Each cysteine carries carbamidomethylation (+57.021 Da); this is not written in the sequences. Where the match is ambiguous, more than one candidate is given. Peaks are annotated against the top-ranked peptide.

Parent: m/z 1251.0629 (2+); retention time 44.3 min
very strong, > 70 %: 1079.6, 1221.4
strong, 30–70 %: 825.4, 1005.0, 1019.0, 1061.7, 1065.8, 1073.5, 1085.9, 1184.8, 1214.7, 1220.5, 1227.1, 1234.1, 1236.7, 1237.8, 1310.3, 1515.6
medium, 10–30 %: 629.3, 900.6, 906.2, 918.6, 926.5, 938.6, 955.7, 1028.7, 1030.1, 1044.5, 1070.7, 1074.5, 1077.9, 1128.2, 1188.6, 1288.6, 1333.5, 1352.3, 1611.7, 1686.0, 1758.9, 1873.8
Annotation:
629.3 b5
825.4 b7 +PV
926.5 b8 +T
1073.5 b9 +F
1220.5 b10 +F
1030.1 b17²⁺
1079.6 b18²⁺ +V
1128.2 b19²⁺ +P
1184.8 b20²⁺ +L
1074.5 b9 isotope
First choice: YHVNDPVTFFSTSDFWDVPLD, 90%
Modified residues: none; Chemical formula: C118H157N25O36; Precursor error: -4.4 ppm; Bonds covered: 9 of 20; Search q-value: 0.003; Source protein: UPF0182 protein Rv3193c (Rv3193c, P9WFL3); Protein's organism: Mycobacterium tuberculosis; Neutral mass: 2500.111 Da

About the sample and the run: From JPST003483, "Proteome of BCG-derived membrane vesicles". Source organism: Mycobacterium tuberculosis variant bovis BCG. Conditions of this sample: strain: BCG; material: membrane vesicles; extract: SDS-PAGE in-gel tryptic digest. The digestion used trypsin. Acquisition was done on LTQ Orbitrap Velos Pro. Fragment m/z values are accurate only to about 0.5.